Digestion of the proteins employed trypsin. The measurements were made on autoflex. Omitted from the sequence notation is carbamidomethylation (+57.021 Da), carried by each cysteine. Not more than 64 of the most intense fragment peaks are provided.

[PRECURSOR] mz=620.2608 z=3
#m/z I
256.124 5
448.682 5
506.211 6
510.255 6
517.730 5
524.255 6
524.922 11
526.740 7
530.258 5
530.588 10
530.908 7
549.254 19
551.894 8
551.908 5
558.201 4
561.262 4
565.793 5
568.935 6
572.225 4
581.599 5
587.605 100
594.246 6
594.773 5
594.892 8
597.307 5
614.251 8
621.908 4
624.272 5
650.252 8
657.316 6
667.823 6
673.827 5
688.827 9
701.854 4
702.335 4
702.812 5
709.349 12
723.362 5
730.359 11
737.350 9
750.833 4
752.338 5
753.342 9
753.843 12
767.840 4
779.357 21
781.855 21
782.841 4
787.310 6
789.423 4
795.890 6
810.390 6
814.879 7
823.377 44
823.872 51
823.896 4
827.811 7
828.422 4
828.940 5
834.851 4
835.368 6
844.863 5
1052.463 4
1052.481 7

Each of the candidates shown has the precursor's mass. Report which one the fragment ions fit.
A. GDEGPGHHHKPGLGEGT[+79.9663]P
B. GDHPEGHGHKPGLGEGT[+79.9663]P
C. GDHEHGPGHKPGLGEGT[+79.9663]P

A, namely GDEGPGHHHKPGLGEGT[+79.9663]P. Matched b and y ions stand at 9 for A, 6 for B and 6 for C.

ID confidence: 99%
Matched peaks: 587.605 -> precursor-H3PO4+++; 823.872 -> b17-H3PO4++ isotope; 823.377 -> b17-H3PO4++; 779.357 -> y15++; 781.855 -> b16++; 709.349 -> y8-H3PO4; 753.843 -> b15++ isotope; 730.359 -> y15-H3PO4++; 753.342 -> b15++; 688.827 -> b14++; 650.252 -> b7; 526.740 -> b10++; 835.368 -> y16-NH3++; 787.310 -> b8; 594.773 -> b12-H2O++; 517.730 -> b10-H2O++; 701.854 -> y14-H3PO4++; 1052.463 -> b10; 750.833 -> y14++